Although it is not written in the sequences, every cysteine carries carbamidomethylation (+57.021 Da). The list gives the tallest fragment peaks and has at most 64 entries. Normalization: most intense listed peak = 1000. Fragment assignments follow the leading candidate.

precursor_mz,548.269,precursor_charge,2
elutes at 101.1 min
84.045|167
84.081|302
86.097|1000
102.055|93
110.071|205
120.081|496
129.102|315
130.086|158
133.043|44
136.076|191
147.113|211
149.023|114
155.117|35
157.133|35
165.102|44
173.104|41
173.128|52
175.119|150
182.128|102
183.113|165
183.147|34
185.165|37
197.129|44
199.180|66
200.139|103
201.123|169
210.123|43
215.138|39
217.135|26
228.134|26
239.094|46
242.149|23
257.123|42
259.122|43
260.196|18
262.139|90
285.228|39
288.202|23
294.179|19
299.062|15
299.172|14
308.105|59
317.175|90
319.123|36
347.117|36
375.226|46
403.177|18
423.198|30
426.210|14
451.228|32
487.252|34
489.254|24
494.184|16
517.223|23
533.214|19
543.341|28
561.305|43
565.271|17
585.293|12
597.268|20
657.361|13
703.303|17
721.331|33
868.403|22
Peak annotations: y1 = 147.113, y2 = 262.139, y3 = 375.226, y4 = 561.305, y5 = 721.331, y6 = 868.403, b2 = 228.134, y1-H2O = 129.102, y1-NH3 = 130.086, b2-H2O = 210.123, b4-H2O = 517.223, b5-H2O = 703.303, a2 = 200.139, internal-FC = 308.105, internal-CW-CO = 319.123, internal-CW = 347.117, internal-FCW = 494.184, immonium Q-NH3 = 84.045, immonium K-NH3 = 84.081, immonium L/I = 86.097, immonium F = 120.081, immonium C(cam) = 133.043
Leading candidate: QVFCWLDK (confidence 99%)
Formula: C51H74N12O13S
Protein: Phosphatidylinositol transfer protein (A0A3Q0KMP2)
Position in protein: 238-245
Species: Schistosoma mansoni
Order not shown by the fragments: Q1-V2

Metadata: organism=Schistosoma mansoni. The sample: material: male posterior third (back end); time: adult, 45 days after mouse infection; sex: male. The enzyme used for digestion was trypsin.